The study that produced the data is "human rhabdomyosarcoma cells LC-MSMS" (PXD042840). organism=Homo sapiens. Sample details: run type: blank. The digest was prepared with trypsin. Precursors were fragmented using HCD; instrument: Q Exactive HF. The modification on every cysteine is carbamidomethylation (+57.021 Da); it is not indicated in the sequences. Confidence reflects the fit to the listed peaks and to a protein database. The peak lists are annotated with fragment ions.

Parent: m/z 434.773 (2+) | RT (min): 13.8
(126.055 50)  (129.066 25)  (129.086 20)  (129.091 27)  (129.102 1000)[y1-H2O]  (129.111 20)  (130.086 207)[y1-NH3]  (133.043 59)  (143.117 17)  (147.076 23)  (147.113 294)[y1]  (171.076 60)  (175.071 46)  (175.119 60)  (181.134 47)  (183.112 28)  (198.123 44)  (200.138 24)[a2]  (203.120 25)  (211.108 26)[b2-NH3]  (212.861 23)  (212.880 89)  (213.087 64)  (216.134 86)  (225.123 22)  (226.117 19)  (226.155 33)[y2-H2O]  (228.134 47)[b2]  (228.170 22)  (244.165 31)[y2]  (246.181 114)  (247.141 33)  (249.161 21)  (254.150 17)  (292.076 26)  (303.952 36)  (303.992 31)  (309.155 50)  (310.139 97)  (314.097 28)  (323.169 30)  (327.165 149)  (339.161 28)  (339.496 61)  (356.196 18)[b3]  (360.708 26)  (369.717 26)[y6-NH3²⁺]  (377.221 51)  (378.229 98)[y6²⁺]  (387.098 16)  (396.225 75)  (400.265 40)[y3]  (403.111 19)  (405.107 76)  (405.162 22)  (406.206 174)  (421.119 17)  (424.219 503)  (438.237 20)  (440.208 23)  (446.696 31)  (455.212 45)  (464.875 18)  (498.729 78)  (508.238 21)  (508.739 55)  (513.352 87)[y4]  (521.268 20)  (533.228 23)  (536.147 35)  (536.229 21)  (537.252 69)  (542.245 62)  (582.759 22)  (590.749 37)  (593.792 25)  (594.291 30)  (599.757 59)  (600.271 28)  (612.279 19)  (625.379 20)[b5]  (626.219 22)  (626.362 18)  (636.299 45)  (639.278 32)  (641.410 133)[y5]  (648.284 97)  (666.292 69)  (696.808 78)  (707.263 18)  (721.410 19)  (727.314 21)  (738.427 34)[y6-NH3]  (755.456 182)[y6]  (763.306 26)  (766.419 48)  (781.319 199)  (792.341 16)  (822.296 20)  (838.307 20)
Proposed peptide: INQLRPK (prob. 99%)
Elemental formula: C38H69N13O10
Calculated mass: 867.5290 Da
Protein match: Leucine-rich repeat-containing protein 17 (LRRC17, Q8N6Y2)
Protein positions: 280-286
Taxon: Homo sapiens
Precursor neutral mass: 867.531 Da
Further peaks fit a co-eluting peptide: ESKPPDSSKDECMVK (4+), giving y2 246.18; y3 377.22; y4 537.25; y5 666.29; y6 781.32